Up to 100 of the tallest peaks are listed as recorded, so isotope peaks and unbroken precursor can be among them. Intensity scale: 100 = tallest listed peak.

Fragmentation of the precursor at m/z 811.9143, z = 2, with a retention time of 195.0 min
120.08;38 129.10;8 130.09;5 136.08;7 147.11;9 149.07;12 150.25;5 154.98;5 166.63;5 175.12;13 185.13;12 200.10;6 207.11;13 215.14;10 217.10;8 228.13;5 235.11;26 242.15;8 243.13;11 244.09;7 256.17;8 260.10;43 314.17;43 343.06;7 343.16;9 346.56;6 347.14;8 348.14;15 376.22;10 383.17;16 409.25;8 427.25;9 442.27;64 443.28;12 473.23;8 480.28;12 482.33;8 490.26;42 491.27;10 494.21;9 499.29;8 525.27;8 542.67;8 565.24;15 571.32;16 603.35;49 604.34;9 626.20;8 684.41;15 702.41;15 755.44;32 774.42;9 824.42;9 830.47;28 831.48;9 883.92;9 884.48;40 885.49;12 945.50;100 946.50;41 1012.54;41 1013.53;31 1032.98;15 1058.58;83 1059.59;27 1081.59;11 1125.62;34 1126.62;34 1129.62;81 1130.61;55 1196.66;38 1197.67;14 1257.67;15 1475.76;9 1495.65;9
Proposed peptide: FSMQAIDQVINSAAK
Est. probability: 99%
Modified residues: none
Monoisotopic mass: 1621.8134 Da
Precursor error: +0.4 ppm
Bond coverage: 12 of 14
Protein's organism: Homo sapiens
Measured neutral mass: 1621.814 Da
Peak labels:
120.08: immonium F
129.10: y1-H2O+
130.09: y1-NH3+
147.11: y1+
185.13: internal AI
200.10: internal QA
207.11: a2+
217.10: b2-H2O+
228.13: internal QV
235.11: b2+
244.09: internal DQ
260.10: internal MQ
343.16: internal DQV
347.14: internal SMQ
348.14: b3-H2O+
376.22: y4+
473.23: y5-NH3+
490.26: y5+
491.27: y5+ M+1
565.24: b5+
603.35: y6+
684.41: y7-H2O+
702.41: y7+
830.47: y8+
831.48: y8+ M+1
945.50: y9+
946.50: y9+ M+1
1058.58: y10+
1059.59: y10+ M+1
1129.62: y11+
1130.61: y11+ M+1
1257.67: y12+
1475.76: y14+

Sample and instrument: Biological source: Homo sapiens. Conditions of this sample: strain: K562; treatment: none (nuclear proteome); extract: nuclear extract, FASP digest; method: label-free, SAX fractionation; fraction: SAX pH 6. Fragment ions were generated by HCD.